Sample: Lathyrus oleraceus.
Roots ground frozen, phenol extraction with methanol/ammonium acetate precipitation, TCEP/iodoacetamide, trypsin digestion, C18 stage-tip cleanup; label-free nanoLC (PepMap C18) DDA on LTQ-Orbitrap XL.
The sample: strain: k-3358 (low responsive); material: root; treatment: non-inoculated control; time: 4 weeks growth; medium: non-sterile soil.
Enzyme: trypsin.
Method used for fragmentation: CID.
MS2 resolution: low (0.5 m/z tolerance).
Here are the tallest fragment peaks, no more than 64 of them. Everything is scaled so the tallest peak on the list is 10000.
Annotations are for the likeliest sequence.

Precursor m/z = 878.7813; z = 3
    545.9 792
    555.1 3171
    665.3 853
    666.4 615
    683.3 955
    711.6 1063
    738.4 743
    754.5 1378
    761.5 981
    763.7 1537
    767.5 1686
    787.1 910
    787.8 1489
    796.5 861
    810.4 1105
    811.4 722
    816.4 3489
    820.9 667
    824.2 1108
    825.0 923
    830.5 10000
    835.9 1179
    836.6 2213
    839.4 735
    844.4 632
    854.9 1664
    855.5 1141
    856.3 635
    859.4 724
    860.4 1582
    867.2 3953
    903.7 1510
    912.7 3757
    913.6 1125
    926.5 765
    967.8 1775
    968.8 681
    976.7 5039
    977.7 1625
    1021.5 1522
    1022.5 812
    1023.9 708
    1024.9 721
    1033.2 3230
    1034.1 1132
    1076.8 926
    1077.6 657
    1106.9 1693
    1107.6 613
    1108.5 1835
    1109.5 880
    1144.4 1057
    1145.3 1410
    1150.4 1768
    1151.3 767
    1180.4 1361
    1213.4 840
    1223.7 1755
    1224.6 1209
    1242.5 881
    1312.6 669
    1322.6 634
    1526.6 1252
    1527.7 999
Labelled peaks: 555.1: y_5 | 1021.5: y_9 | 1108.5: y_10 | 1322.6: y_12 | 711.6: y_13²⁺ | 854.9: y_16²⁺ | 912.7: y_17²⁺ | 1033.2: y_19²⁺ | 1106.9: y_20²⁺ | 1150.4: y_21²⁺ | 816.4: y_22³⁺ | 926.5: b_8 | 1213.4: b_11 | 1312.6: b_12 | 1526.6: b_14 | 1144.4: b_21²⁺ | 1180.4: b_22²⁺ | 665.3: b_6-H2O or y_6-H2O | 683.3: y_6 or b_6 | 976.7: y_18²⁺ or b_18²⁺ | 1223.7: y_11 or y_22²⁺ | 1022.5: y_9 isotope | 1109.5: y_10 isotope | 1527.7: b_14 isotope
Shortlist: {"GMFSFLKDSAEVVDSPKLQAHAEK": "confident"}
Calculated mass: 2633.3159 Da
Precursor error: +2.3 ppm
Matched intensity: 43%
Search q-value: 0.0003